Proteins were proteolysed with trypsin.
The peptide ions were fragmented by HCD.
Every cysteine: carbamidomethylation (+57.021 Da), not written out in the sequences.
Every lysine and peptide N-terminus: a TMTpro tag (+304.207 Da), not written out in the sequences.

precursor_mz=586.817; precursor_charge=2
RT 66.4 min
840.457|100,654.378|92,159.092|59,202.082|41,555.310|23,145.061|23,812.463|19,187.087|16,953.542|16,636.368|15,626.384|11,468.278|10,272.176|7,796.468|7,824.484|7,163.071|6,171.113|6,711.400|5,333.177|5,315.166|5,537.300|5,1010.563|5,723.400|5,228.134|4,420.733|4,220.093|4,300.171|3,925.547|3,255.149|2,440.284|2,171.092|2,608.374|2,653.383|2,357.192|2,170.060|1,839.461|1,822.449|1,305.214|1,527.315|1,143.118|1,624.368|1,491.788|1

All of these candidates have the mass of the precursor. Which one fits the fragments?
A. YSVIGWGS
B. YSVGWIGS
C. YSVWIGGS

C, namely YSVWIGGS.

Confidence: firm
Peaks accounted for:
143.118 IG-CO internal
145.061 y2-H2O
159.092 immonium W
163.071 y2
171.113 IG internal
202.082 y3-H2O
220.093 y3
228.134 IGG internal
272.176 WI-CO internal
300.171 WI internal
305.214 cleaved tag
315.166 y4-H2O
333.177 y4
357.192 WIG internal
440.284 a1
468.278 b1
527.315 a2
537.300 b2-H2O
555.310 b2
626.384 a3
636.368 b3-H2O
654.378 b3
812.463 a4
822.449 b4-H2O
840.457 b4
925.547 a5
953.542 b5
1010.563 b6